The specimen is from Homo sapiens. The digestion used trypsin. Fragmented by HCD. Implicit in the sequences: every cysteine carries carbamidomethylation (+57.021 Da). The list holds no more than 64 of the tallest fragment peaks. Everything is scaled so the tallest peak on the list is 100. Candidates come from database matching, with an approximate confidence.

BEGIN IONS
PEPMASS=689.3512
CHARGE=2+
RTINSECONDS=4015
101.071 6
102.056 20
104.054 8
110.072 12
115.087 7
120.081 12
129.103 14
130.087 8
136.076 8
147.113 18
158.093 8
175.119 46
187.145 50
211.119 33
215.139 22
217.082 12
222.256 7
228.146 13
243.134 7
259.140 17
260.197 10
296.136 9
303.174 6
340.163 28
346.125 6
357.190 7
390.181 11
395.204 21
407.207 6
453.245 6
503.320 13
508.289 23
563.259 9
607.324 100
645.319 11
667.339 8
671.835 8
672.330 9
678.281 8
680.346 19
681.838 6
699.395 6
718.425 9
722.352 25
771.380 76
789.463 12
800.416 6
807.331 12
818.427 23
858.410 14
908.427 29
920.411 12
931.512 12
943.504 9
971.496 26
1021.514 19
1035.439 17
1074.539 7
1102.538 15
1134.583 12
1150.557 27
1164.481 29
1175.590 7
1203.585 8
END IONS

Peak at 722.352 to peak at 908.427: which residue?
That is a gap of 186.075, so it matches tryptophan (W) (residue mass 186.079).

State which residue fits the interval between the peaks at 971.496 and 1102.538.
Peak-to-peak difference 131.042; matches methionine (M), residue mass 131.040.

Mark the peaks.
175.119 = y1 +R, 407.207 = y3 +MT, 607.324 = y5 +SI, 722.352 = y6 +D, 908.427 = y7 +W, 1021.514 = y8 +L, 1150.557 = y9 +E, 228.146 = b2 +AR, 357.190 = b3 +E, 771.380 = b6 +LWD, 858.410 = b7 +S, 971.496 = b8 +I, 1102.538 = b9 +M, 1203.585 = b10 +T, 158.093 = y1-NH3, 259.140 = y2-NH3, 390.181 = y3-NH3, 645.319 = y10-NH3++, 211.119 = b2-NH3, 340.163 = b3-NH3, 453.245 = b4-NH3, 943.504 = a8, 1074.539 = a9, 1175.590 = a10, 680.346 = prec-H2O++, 215.139 = EL-CO internal, 243.134 = EL internal, 102.056 = immonium E, 104.054 = immonium M

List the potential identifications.
ARELWDSIMTR, probability 99%

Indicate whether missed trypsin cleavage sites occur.
1 missed, following R2.